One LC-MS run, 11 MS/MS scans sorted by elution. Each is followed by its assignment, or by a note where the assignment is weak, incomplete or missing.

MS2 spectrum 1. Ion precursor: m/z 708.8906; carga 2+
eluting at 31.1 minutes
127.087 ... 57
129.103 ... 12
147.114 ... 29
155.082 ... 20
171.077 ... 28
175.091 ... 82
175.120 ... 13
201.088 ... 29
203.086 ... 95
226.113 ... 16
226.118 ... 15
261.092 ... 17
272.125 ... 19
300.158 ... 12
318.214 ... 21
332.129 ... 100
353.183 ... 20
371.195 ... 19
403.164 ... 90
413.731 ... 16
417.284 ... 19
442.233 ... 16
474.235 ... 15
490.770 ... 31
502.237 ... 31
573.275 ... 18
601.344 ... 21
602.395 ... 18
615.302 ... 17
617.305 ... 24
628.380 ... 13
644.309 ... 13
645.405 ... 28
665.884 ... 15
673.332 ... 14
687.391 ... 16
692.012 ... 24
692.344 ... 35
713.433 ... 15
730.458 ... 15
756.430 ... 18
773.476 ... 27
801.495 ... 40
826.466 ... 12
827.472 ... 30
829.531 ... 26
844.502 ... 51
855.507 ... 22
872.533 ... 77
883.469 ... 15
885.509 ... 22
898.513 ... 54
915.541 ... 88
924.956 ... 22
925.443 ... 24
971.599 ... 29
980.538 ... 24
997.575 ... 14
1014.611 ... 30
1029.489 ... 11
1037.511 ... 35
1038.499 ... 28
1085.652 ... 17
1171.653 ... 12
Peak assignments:
147.114  y1 +K
602.395  y5
730.458  y7 +AG
801.495  y8 +A
872.533  y9 +A
1014.611  y11 +AA
1085.652  y12 +A
261.092  b2 +(ac)-M(ox)A
332.129  b3 +A
403.164  b4 +A
129.103  y1-H2O
713.433  y7-NH3
855.507  y9-NH3
997.575  y11-NH3
Candidate sequences:
* (ac)-M(ox)AAAAAAAAGRVSLK (confidence 85%)
* something unlisted (confidence 15%)

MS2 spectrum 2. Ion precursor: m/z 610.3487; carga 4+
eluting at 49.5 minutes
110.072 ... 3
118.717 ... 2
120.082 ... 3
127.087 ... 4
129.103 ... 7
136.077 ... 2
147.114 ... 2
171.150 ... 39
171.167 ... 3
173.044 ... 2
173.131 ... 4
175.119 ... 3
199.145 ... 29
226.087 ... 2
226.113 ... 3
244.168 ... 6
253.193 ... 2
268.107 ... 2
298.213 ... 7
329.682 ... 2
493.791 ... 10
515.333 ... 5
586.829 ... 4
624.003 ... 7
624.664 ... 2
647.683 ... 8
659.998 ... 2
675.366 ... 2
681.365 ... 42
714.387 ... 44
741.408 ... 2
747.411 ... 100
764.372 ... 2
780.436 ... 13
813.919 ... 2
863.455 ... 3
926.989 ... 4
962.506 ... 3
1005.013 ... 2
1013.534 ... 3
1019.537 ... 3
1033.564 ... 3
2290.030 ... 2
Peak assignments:
175.119  y1 +R
515.333  y4 +LVQ
493.791  y8^2+
586.829  y10^2+ +GE
624.003  y16^3+
647.683  y17^3+ +A
681.365  y18^3+ +T
714.387  y19^3+ +V
747.411  y20^3+ +V
780.436  y21^3+ +V
199.145  b2 +VV
298.213  b3 +V
926.989  y16-NH3^2+
171.150  a2
Candidate sequences:
* VVVVTAGVRQQEGESRLDLVQR (confidence 90%)

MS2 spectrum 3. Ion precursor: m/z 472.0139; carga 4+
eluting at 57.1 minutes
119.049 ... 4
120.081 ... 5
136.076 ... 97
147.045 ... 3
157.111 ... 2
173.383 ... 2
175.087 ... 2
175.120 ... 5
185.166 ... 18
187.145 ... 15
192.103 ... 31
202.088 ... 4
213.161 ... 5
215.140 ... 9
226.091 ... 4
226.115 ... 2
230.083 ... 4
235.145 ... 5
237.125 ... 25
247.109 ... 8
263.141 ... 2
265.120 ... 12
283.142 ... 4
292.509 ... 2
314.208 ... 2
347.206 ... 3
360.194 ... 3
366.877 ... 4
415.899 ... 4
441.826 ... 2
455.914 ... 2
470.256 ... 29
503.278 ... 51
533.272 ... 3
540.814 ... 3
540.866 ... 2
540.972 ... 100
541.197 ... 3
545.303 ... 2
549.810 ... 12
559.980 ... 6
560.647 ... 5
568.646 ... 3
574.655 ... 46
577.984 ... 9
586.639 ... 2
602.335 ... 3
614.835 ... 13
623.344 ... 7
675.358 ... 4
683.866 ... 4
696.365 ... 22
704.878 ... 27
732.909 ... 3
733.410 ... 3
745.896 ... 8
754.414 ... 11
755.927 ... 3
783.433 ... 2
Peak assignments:
175.120  y1 +R
347.206  y3 +AT
533.272  y5 +GE
549.810  y10^2+
366.877  y10^3+
623.344  y11^2+ +F
415.899  y11^3+
704.878  y12^2+ +Y
470.256  y12^3+
754.414  y13^2+ +V
503.278  y13^3+
540.972  y14^3+ +L
574.655  y15^3+ +T
265.120  b2 +YT
614.835  y11-NH3^2+
696.365  y12-NH3^2+
745.896  y13-NH3^2+
247.109  b2-H2O
360.194  b3-H2O
237.125  a2
185.166  internal-LV-CO
187.145  internal-TL-CO
213.161  internal-LV
215.140  internal-TL
235.145  internal-VY-CO
263.141  internal-VY
314.208  internal-TLV
120.081  F immonium
136.076  Y immonium
Candidate sequences:
* YTLVYFPVRGRGEATR (confidence 90%)

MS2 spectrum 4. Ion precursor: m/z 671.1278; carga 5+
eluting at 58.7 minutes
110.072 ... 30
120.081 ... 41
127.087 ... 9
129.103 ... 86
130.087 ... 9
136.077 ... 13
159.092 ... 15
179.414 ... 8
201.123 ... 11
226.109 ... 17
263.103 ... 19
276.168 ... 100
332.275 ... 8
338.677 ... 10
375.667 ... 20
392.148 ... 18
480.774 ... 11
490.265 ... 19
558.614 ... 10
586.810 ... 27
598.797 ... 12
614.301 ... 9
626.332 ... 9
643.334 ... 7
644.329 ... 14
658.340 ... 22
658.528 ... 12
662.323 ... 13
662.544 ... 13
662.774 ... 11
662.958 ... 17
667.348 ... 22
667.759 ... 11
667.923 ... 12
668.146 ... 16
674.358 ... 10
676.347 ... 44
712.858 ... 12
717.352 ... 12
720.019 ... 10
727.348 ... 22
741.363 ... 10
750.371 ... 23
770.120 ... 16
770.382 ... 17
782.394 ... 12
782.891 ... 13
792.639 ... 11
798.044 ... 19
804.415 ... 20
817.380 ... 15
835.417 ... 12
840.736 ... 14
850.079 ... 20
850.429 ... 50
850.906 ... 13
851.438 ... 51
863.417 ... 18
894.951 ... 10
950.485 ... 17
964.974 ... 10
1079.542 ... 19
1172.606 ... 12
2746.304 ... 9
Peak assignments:
276.168  y2 +TR
490.265  y4 +VD
676.347  y5 +W
338.677  y5^2+
480.774  y8^2+ +GVK
1172.606  y10 +PD
586.810  y10^2+
644.329  y11^2+ +D
712.858  y12^2+ +H
894.951  y15^2+ +HVQ
375.667  b6^2+
863.417  b7 +I
598.797  b10^2+ +PVH
782.394  b13^2+ +FYG
850.906  b14^2+ +H
727.348  b18^3+
798.044  b20^3+ +PD
850.079  b22^3+ +GV
658.340  y5-H2O
835.417  a7
110.072  H immonium
120.081  F immonium
136.077  Y immonium
159.092  W immonium
782.891  b13^2+ 13C
Candidate sequences:
* GRPEYM(ox)IPVHFYGHVQHDPDGVKWVDTR (confidence 90%)

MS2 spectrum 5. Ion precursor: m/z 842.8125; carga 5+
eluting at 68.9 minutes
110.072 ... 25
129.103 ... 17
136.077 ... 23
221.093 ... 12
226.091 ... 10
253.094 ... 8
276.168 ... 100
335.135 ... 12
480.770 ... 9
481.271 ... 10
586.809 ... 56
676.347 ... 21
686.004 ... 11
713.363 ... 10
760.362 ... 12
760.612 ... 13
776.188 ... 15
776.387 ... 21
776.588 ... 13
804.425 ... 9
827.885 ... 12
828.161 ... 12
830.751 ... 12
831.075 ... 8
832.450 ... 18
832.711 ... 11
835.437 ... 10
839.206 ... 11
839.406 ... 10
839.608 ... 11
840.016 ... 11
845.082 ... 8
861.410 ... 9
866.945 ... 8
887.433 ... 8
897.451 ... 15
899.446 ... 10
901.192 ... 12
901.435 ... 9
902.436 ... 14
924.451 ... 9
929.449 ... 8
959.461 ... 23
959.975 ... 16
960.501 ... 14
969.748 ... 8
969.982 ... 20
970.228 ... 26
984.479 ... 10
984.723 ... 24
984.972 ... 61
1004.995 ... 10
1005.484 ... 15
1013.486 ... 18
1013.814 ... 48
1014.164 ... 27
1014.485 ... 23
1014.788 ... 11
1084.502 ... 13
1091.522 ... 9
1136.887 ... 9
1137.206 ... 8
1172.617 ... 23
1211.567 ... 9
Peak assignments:
276.168  y2 +TR
676.347  y5 +WVD
804.425  y6 +K
480.770  y8^2+ +GV
1172.617  y10 +PD
586.809  y10^2+
1004.995  y17^2+
221.093  b2 +YG
335.135  b3 +N
861.410  b14^2+
959.461  b16^2+ +PV
1211.567  b20^2+
929.449  b23^3+ +HVQ
1013.486  b25^3+ +HD
901.435  b15-NH3^2+
839.206  precursor-H2O^5+
839.406  precursor-NH3^5+
110.072  H immonium
136.077  Y immonium
481.271  y8^2+ 13C
839.608  precursor-NH3^5+ 13C
1013.814  b25^3+ 13C
Candidate sequences:
* YGNPWEKGRPEYMIPVHFYGHVQHDPDGVKWVDTR (confidence 90%)

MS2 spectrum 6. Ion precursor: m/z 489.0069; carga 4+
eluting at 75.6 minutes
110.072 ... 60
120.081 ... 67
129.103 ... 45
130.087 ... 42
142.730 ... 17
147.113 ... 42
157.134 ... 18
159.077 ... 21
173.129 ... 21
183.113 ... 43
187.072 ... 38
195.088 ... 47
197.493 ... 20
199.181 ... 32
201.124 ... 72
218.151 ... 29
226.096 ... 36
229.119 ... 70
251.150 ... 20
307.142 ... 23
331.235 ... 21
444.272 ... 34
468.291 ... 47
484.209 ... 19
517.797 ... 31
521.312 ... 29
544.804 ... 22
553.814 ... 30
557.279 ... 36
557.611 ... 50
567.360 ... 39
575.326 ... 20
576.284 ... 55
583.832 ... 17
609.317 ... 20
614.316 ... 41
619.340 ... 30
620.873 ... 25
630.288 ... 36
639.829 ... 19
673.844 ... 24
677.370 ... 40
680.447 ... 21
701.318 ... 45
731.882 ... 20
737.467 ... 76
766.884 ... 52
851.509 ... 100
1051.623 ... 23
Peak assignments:
147.113  y1 +K
307.142  y2 +C(cam)
544.804  y10^2+
609.317  y11^2+ +E
673.844  y12^2+ +E
766.884  y13^2+ +W
557.279  y14^3+ +H
576.284  y15^3+ +G
731.882  b13^2+
129.103  y1-H2O
130.087  y1-NH3
199.181  a2
110.072  H immonium
557.611  y14^3+ 13C
Candidate sequences:
* LLGHWEEAARDLALAC(cam)K (confidence 99%)
Looks chimeric with: LDADSLNGLVHLAK, charge 3, m/z 489.27; its peaks: y2 218.151, b2 229.119, y3 331.235, y5 567.360, y6 680.447, y7 737.467, y8 851.509

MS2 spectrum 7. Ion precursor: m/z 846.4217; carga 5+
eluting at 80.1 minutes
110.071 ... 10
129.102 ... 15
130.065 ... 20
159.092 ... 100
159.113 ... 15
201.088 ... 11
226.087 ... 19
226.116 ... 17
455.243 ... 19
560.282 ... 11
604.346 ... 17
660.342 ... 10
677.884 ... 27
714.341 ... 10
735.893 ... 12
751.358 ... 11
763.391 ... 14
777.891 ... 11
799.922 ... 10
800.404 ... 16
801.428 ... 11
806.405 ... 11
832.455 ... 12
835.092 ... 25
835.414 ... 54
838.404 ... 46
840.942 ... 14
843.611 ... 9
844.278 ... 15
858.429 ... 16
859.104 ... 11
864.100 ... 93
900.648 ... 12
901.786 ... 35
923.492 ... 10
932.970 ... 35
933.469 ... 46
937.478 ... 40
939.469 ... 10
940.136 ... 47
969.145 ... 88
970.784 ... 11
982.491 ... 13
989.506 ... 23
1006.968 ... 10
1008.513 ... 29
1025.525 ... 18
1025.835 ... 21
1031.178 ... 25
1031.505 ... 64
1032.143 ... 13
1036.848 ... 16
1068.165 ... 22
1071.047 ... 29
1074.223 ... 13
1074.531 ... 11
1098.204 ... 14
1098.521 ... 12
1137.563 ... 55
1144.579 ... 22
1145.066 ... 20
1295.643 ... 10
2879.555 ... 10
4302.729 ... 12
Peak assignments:
677.884  y12^2+
799.922  y14^2+ +ED
932.970  y16^2+ +HE
989.506  y17^2+ +L
1071.047  y18^2+ +Y
1144.579  y19^2+ +F
763.391  y19^3+
835.092  y21^3+ +SQ
1295.643  y22^2+ +S
864.100  y22^3+
901.786  y23^3+ +L
940.136  y24^3+ +D
969.145  y25^3+ +S
1031.178  y26^3+ +W
838.404  b8
937.478  b9 +V
1008.513  b10 +A
1137.563  b11 +E
560.282  b11-H2O^2+
159.113  a2
201.088  internal-AE
110.071  H immonium
159.092  W immonium
933.469  y16^2+ 13C
1031.505  y26^3+ 13C
Candidate sequences:
* SVTIHDQGVAEWSDLSSQFYLHEEDLGKNRAEVSQPR (confidence 90%)

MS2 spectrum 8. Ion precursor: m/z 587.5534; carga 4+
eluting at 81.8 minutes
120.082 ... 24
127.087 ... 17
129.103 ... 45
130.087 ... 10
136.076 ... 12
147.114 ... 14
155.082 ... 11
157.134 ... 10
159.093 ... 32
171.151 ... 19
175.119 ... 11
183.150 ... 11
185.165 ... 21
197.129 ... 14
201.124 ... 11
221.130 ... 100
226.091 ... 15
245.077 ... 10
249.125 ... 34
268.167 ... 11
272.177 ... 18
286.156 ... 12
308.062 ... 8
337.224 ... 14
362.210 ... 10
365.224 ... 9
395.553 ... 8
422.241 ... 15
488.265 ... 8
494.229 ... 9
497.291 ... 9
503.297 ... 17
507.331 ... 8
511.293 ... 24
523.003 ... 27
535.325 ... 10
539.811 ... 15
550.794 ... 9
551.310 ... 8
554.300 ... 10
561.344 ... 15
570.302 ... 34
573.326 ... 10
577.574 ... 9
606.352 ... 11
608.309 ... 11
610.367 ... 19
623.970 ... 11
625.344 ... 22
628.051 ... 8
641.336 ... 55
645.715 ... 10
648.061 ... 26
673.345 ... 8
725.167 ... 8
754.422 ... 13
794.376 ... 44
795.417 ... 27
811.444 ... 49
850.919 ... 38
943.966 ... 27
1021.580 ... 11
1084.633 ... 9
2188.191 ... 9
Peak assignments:
147.114  y1 +K
494.229  y4 +SME
550.794  y9^2+
608.309  y10^2+ +D
794.376  y13^2+ +NEE
850.919  y14^2+ +I
943.966  y15^2+ +W
249.125  b2 +TF
362.210  b3 +L
129.103  y1-H2O
130.087  y1-NH3
221.130  a2
120.082  F immonium
159.093  W immonium
Candidate sequences:
* TFLVWINEEDHTRVISMEK (confidence 99%)

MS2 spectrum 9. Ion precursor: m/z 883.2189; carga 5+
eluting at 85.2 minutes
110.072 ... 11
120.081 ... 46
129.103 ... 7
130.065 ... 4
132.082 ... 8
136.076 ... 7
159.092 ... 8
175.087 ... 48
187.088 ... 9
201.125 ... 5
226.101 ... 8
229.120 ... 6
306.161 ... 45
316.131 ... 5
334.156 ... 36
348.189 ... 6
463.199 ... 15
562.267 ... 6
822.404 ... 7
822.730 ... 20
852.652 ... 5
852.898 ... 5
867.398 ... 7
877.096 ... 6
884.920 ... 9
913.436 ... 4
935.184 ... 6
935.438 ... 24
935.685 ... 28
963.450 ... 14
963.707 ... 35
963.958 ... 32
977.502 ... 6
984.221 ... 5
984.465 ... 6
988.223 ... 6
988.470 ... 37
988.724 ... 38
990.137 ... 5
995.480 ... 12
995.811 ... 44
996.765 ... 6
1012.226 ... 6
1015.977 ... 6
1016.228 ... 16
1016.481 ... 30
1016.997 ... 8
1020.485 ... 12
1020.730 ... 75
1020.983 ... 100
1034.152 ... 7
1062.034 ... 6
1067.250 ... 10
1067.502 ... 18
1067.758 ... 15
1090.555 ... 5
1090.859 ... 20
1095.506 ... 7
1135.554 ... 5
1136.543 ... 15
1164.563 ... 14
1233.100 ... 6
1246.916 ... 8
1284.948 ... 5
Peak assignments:
348.189  y4
977.502  y17^2+
1164.563  y21^2+
1233.100  y22^2+ +H
822.404  y22^3+
995.480  y27^3+
334.156  b2 +FW
463.199  b3 +E
562.267  b4 +V
129.103  y1-H2O
306.161  a2
110.072  H immonium
120.081  F immonium
136.076  Y immonium
159.092  W immonium
Candidate sequences:
* FWEVISDEHGIDPTGTYHGDSDLQLERINVYYNEASGGK (confidence 60%)
* something unlisted (confidence 40%)

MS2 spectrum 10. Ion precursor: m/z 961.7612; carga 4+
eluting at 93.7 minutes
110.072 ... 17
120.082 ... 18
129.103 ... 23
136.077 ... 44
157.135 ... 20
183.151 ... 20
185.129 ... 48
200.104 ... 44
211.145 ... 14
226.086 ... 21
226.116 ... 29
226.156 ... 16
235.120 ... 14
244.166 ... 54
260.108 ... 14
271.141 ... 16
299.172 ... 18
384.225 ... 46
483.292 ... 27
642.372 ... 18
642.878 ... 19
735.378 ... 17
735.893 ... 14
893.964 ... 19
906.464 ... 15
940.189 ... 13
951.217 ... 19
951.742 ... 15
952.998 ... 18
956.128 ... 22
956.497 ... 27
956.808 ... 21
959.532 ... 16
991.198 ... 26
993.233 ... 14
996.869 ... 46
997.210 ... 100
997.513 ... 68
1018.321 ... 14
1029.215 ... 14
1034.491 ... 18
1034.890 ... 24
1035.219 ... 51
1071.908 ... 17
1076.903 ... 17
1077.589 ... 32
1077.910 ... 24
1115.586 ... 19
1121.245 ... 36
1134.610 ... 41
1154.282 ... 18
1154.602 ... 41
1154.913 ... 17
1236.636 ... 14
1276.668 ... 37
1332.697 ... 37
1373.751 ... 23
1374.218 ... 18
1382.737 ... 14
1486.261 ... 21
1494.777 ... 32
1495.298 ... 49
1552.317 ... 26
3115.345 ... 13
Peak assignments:
244.166  y2 +PK
1134.610  y10
735.378  y13^2+ +PHT
1332.697  y24^2+
1494.777  y27^2+ +PQV
996.869  y27^3+
1034.890  y28^3+ +N
1121.245  y30^3+ +MQ
1154.282  y31^3+ +V
185.129  b2 +LA
384.225  b4 +AQ
483.292  b5 +V
1236.636  b23^2+
129.103  y1-H2O
226.156  y2-H2O
1373.751  y25-NH3^2+
1486.261  y27-NH3^2+
1276.668  b12-NH3
157.135  a2
271.141  internal-AAQ
299.172  internal-AQV
110.072  H immonium
136.077  Y immonium
997.210  y27^3+ 13C
1035.219  y28^3+ 13C
Candidate sequences:
* LAAQVMQNPQVLAALQERLDNAPHTPSSYIETLPK (confidence 90%)

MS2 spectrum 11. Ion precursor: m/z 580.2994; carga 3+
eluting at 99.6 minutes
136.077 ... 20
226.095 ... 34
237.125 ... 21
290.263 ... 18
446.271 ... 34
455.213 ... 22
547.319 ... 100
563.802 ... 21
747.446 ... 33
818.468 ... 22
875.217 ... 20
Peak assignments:
446.271  y4
547.319  y5 +T
747.446  y7 +TV
818.468  y8 +A
237.125  a2
455.213  internal-PEEV
136.077  Y immonium
Candidate sequences:
* YTPEEVAMATVTALSR (confidence 90%)

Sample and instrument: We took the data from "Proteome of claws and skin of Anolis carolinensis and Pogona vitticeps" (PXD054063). The study's record names Anolis carolinensis and Pogona vitticeps. Tissue lysed in urea/thiourea/CHAPSO/DTT at 70 °C, homogenized, reduced, alkylated, SP3 bead cleanup, trypsin/LysC digestion, SPE; nano-LC Ultimate 3000 with Orbitrap Exploris 480 and FAIMS. The sample: material: back skin. Proteins were subjected to digestion with trypsin. Precursors were fragmented using HCD; instrument: Orbitrap Exploris 480.